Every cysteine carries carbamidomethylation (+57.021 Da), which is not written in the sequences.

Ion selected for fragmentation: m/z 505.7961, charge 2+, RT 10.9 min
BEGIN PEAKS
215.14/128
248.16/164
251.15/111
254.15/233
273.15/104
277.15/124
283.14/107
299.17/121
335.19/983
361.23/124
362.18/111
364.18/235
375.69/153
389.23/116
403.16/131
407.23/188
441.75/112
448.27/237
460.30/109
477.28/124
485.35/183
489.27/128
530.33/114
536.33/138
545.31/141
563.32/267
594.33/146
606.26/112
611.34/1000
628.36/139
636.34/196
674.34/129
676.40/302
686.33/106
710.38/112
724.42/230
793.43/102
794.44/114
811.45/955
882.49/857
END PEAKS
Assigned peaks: y2 = 248.16, y3 = 335.19, y4 = 448.27, y5 = 611.34, y6 = 724.42, y7 = 811.45, y8 = 882.49, y8(2+) = 441.75, b5 = 563.32, b6 = 676.40, b5-18 = 545.31, b5-18(2+) = 273.15, SIY internal = 364.18
Best candidate: KASIYLSTK
Confidence in the match: 99%
PTMs: none
Molecular formula: C46H79N11O14
Monoisotopic mass: 1009.5808 Da
Bond coverage: 7 of 8

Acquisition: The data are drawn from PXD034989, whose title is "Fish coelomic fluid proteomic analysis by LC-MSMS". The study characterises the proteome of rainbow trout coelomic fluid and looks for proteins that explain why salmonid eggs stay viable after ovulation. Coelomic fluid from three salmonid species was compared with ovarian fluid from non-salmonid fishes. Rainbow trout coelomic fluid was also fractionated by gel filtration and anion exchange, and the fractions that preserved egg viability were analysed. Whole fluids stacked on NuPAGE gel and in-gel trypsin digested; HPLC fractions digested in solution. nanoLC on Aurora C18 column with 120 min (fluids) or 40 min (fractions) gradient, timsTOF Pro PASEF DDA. Enzyme: trypsin. MS used: timsTOF Pro.